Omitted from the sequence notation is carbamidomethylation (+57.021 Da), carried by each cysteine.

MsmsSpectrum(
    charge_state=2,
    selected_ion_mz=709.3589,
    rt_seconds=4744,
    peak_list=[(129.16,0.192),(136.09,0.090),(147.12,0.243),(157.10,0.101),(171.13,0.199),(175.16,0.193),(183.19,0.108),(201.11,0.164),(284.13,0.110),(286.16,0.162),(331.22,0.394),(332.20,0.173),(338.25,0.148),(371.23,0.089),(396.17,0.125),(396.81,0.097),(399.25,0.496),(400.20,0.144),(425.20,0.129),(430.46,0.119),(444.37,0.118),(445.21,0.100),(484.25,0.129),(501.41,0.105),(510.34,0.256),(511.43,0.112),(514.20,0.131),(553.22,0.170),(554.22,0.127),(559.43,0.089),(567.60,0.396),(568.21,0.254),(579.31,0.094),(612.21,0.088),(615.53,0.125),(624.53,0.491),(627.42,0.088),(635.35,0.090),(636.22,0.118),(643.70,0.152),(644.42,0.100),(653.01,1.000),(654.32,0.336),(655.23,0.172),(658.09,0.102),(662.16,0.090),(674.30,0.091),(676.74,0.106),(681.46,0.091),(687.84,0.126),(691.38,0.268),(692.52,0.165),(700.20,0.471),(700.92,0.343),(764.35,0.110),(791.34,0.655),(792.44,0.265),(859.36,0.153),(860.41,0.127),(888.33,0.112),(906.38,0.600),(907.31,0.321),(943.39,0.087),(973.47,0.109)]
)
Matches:
* LGIDIDHTQSYR (prob. 50%)
* IGIDIDHTQSYR (prob. 50%)
Neutral mass: 1416.703 Da
Ions assigned (best match): 175.16 -> y1, 338.25 -> y2, 425.20 -> y3, 553.22 -> y4, 654.32 -> y5, 791.34 -> y6, 396.17 -> y6^2, 906.38 -> y7, 510.34 -> y8^2, 567.60 -> y9^2, 624.53 -> y10^2, 653.01 -> y11^2, 171.13 -> b2, 284.13 -> b3, 399.25 -> b4, 627.42 -> b6, 764.35 -> b7, 157.10 -> y1-H2O, 371.23 -> a4, 484.25 -> a5, 700.20 -> precursor-H2O^2, 136.09 -> imm Y, 400.20 -> b4 isotope, 655.23 -> y5 isotope, 792.44 -> y6 isotope, 907.31 -> y7 isotope

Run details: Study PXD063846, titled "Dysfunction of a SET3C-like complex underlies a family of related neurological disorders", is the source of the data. The origin of the sample is Mus musculus. Digestion enzyme: trypsin. Ions fragmented via HCD. Fragment m/z values are accurate only to about 0.5.